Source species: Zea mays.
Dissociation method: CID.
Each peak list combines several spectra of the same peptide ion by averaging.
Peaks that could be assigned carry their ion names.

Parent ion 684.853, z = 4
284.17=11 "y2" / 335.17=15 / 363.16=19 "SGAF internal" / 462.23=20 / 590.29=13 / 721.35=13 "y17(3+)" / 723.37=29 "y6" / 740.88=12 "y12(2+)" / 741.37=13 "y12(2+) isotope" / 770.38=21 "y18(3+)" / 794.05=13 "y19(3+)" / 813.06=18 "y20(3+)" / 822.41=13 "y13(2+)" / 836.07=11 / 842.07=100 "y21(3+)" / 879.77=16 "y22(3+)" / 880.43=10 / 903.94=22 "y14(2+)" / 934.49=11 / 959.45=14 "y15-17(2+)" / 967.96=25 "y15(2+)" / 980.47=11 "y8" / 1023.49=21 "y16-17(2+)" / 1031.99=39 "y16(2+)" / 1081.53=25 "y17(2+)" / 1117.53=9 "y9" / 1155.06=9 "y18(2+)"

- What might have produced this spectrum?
  VISGAFVQQYYHILHEQPDQVHK (very high, 99%)